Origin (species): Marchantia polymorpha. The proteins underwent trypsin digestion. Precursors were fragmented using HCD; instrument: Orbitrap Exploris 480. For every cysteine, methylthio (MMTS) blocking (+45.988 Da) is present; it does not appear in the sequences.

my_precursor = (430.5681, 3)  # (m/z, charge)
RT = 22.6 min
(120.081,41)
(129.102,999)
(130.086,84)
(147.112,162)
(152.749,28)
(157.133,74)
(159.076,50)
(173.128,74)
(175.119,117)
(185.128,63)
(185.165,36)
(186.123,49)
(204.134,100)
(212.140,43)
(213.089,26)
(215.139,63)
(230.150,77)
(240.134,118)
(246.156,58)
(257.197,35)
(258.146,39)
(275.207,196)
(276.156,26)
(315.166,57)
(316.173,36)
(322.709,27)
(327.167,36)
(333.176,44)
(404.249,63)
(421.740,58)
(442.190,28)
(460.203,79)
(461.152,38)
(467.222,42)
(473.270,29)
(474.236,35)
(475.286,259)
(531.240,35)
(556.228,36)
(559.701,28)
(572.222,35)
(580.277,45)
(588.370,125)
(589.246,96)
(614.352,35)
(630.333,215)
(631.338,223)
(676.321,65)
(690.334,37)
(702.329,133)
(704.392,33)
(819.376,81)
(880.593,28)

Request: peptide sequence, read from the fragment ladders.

The 3+ precursor ion, m/z 430.5681, has neutral mass 1288.682 Da.

For the y series, read from the C-terminus and start from water plus a proton (19.018):
y1 147.112: +128.094 = K
y2 275.207: +128.095 = K
y3 404.249: +129.042 = E
y4 475.286: +71.037 = A
y5 588.370: +113.084 = L/I
Final y -> MH+: 701.32 = a stretch of undetermined residues

b ladder, starting at 1.007 for a proton, read from the N-terminus:
b(n) 460.203: +459.196 = a stretch of undetermined residues
b(n) 589.246: +129.043 = E
b(n) 702.329: +113.083 = L/I

Reading, N- to C-terminus: [gap 459.196]ELLAEKK (unresolved stretches are given as masses). Mass does not tell L from I, so L stands for either.

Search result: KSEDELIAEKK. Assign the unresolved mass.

459.196 = KSED (calculated 459.197)
Peptide mass: 1288.687 Da (calculated).

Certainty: 0.99
Fragment ions: y(1)-H2O at 129.102, y(1)-NH3 at 130.086, y(1) at 147.112, y(2)-H2O at 257.197, y(2) at 275.207, b(3)-H2O at 327.167, y(3) at 404.249, b(4)-H2O at 442.190, b(4) at 460.203, int(SEDE) at 461.152, y(8)²⁺ at 473.270, y(4) at 475.286, b(5)-NH3 at 572.222, y(5) at 588.370, b(5) at 589.246, b(6) at 702.329